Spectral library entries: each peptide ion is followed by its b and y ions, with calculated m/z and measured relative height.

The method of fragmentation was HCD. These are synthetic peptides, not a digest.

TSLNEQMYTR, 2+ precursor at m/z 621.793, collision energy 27
175.119 84 y1
189.087 276 b2
276.167 189 y2
302.171 48 b3
416.214 79 b4
439.230 288 y3
471.211 66 y7++
527.753 237 y8++
545.257 68 b5
570.270 346 y4
571.269 119 y9++
673.315 22 b6
698.329 479 y5
804.356 21 b7
827.372 511 y6
941.415 999 y7
1054.499 352 y8
1141.531 47 y9

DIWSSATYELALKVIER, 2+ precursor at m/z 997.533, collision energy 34
175.119 324 y1
229.118 303 b2
304.162 88 y2
415.198 423 b3
417.246 240 y3
502.230 172 b4
516.314 319 y4
617.364 101 y10++
644.409 355 y5
660.299 73 b6
667.888 71 y11++
703.406 147 y12++
746.922 98 y13++
757.493 310 y6
790.438 133 y14++
828.530 590 y7
883.478 224 y15++
941.614 490 y8
1070.657 674 y9
1233.720 789 y10
1334.768 999 y11
1405.805 492 y12
1492.837 616 y13
1579.869 699 y14
1765.948 91 y15

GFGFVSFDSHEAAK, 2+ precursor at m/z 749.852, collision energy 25
147.113 59 y1
205.097 112 b2
218.150 46 y2
262.119 227 b3
289.187 54 y3
409.187 238 b4
418.230 43 y4
452.712 7 y8++
496.228 71 y9++
508.255 164 b5
545.762 138 y10++
555.289 44 y5
595.287 46 b6
619.296 122 y11++
642.321 102 y6
647.807 442 y12++
721.341 44 y13++
742.356 19 b7
757.348 175 y7
857.383 19 b8
904.416 246 y8
944.415 17 b9
991.448 999 y9
1081.474 17 b10
1090.516 497 y10
1210.516 38 b11
1237.585 38 y11
1281.553 44 b12
1294.606 98 y12
1352.591 59 b13

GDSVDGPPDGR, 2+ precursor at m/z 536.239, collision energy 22
173.056 25 b2
175.119 6 y1
232.140 62 y2
260.088 152 b3
271.140 13 y5++
347.167 21 y3
357.164 11 y7++
359.156 170 b4
406.698 53 y8++
444.220 47 y4
450.215 148 y9++
474.183 212 b5
507.728 9 y10++
531.205 109 b6
541.273 478 y5
598.294 603 y6
628.257 13 b7
713.321 999 y7
725.310 7 b8
812.390 70 y8
840.337 28 b9
897.358 2 b10
899.422 30 y9

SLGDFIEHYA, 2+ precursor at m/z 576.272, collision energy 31
201.123 529 b2
373.172 96 b4
390.177 545 y3
519.220 316 y4
632.304 170 y5
779.372 245 y6
894.399 91 y7
951.421 999 y8

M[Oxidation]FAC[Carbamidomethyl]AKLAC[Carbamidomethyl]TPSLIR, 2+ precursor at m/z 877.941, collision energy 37
175.119 331 y1
288.203 54 y2
295.111 464 b2
366.148 498 b3
401.287 45 y3
526.179 45 b4
579.837 58 y10++
585.372 355 y5
615.355 60 y11++
686.420 177 y6
695.371 57 y12++
730.889 65 y13++
804.423 38 y14++
846.450 580 y7
917.487 956 y8
1030.571 999 y9
1158.666 457 y10
1229.703 310 y11
1389.734 281 y12
1460.771 138 y13

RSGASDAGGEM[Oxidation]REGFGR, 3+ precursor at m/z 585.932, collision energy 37
175.119 103 y1
232.140 34 y2
244.140 13 b2
287.633 10 b6++
323.151 37 b7++
351.662 24 b8++
361.191 63 y6++
372.199 29 b4
379.209 21 y3
380.173 14 b9++
434.708 76 y7++
436.230 122 y4
459.231 26 b5
556.251 28 y10++
565.273 999 y5
574.258 550 b6
591.770 111 y11++
645.295 32 b7
702.317 49 b8
759.338 157 b9
800.344 39 y16++
888.381 128 b10

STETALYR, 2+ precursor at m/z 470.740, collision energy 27
175.119 109 y1
189.087 500 b2
261.655 21 y4++
312.179 15 y5++
318.130 50 b3
338.182 293 y2
376.701 12 y6++
419.177 43 b4
427.224 38 y7++
451.266 321 y3
490.214 15 b5
522.303 466 y4
603.298 5 b6
623.351 921 y5
752.394 999 y6
853.441 24 y7

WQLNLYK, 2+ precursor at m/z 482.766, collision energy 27
147.113 164 y1
310.176 208 y2
315.145 257 b2
389.727 8 y6++
423.260 75 y3
428.229 30 b3
537.303 167 y4
542.272 16 b4
650.387 999 y5
655.356 34 b5
778.446 548 y6
818.420 26 b6

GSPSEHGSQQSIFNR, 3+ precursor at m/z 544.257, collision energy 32
145.061 325 b2
175.119 148 y1
218.619 21 y3++
275.161 33 y4++
289.162 152 y2
298.127 63 b6++
318.677 7 y5++
382.706 16 y6++
434.183 26 b9++
436.230 999 y3
498.212 38 b10++
541.729 10 b11++
549.314 469 y4
587.292 295 y10++
595.247 103 b6
636.346 941 y5
651.813 53 y11++
695.329 298 y12++
739.301 22 b8
743.855 941 y13++
764.405 310 y6
867.359 45 b9
892.464 47 y7
979.496 66 y8
995.418 9 b10
1036.517 206 y9
1082.450 22 b11
1173.576 40 y10